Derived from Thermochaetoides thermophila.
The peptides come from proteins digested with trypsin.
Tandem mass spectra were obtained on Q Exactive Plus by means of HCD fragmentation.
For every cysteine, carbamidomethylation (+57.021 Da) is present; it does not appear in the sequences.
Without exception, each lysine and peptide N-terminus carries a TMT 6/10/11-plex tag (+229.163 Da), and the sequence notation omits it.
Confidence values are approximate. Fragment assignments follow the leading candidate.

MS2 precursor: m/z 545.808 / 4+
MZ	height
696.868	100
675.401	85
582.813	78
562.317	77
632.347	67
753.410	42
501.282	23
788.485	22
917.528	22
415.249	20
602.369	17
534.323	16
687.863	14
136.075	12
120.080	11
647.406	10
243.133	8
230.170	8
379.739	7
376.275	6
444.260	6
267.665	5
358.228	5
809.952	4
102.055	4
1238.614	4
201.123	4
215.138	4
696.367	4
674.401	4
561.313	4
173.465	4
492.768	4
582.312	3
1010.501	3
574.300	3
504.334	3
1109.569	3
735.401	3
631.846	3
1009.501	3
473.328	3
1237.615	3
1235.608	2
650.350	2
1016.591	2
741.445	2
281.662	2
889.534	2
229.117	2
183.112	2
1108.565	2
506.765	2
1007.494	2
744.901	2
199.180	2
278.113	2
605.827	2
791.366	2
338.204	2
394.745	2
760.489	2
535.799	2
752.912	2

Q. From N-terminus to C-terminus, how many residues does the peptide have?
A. 14 residues long.

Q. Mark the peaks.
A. y(1) (376.28), y(3) (602.37), y(4)^2+ (379.74), y(5)^2+ (444.26), y(6)^2+ (501.28), y(7)^2+ (582.81), y(8)^2+ (632.35), y(9)^2+ (696.87), y(10)^2+ (753.41), y(11)^2+ (809.95), b(1) (358.23), b(2) (415.25), b(3) (562.32), b(4) (675.40), b(5) (788.49), b(6) (917.53), b(7) (1016.59), y(4)-17 (741.45), y(6)-17^2+ (492.77), y(7)-17^2+ (574.30), y(9)-18^2+ (687.86), y(10)-17^2+ (744.90), a(3) (534.32), a(4) (647.41), a(5) (760.49), a(6) (889.53), internal EV-28 (201.12), internal LE-28 (215.14), internal EV (229.12), internal LE (243.13), internal YN (278.11), imm E (102.06), imm F (120.08), imm Y (136.08), intact tag (230.17)

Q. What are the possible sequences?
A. {"QGFLLEVYNERPEK": "99%"}

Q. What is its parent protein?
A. glutamine--tRNA ligase (CTHT_0030930, G0S470, Chaetomium thermophilum), residues 98 to 111.

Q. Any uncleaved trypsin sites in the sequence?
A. None.

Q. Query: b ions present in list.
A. b1, b2, b3, b4, b5, b6 and b7.